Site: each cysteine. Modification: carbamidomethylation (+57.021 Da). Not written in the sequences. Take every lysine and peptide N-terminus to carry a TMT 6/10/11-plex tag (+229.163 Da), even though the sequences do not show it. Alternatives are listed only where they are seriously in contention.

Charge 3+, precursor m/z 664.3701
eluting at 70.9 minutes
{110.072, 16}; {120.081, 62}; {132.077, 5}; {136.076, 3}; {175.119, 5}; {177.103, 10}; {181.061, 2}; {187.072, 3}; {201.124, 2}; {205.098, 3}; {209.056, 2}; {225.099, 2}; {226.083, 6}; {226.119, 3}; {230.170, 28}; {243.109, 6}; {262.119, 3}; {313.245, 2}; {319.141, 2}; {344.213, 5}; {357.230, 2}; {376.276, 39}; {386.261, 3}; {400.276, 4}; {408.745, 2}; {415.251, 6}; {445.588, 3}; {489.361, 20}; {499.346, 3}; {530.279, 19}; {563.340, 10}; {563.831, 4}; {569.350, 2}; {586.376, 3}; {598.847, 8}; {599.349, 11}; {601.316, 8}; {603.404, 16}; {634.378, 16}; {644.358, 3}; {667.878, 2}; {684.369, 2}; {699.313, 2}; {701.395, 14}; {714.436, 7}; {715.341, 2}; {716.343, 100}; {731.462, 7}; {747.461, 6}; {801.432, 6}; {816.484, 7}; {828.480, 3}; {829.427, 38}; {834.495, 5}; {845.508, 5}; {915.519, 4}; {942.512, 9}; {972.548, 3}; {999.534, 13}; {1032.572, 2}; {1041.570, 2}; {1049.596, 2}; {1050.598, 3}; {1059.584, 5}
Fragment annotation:
mz,ion
376.276,y1
489.361,y2
603.404,y3
731.462,y4
845.508,y5
1049.596,y7
344.213,b1
415.251,b2
530.279,b3
601.316,b4
716.343,b5
829.427,b6
942.512,b7
999.534,b8
586.376,y3-NH3
714.436,y4-NH3
828.480,y5-NH3
1032.572,y7-NH3
699.313,b5-NH3
801.432,a6
177.103,int. GF-CO
187.072,int. AD
205.098,int. GF
243.109,int. NQ
262.119,int. FN
319.141,int. GFN
120.081,F immonium
230.170,whole tag
Interpretation: NADADLLGFNQNLK
Confidence: near certain, 99%
Mods: only the fixed ones | Formula: C82[13C]8H145N21[15N]2O27 | Calculated monoisotopic mass: 1990.0889 Da | Precursor error: -0.2 ppm | Bond coverage: 13 of 13 | Protein: Elongation factor Tu, mitochondrial (mEFTu2, Q7K3V6) | Position in protein: 286-299 | Order not shown by the fragments: none

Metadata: Sampled organism(s): Drosophila melanogaster. Sample conditions: extract: iPOND streptavidin pull-down of EdU-labelled nascent chromatin; multiplexed conditions: EdU pulse and thymidine chase replicates. Digest: trypsin. Fragmentation type: HCD.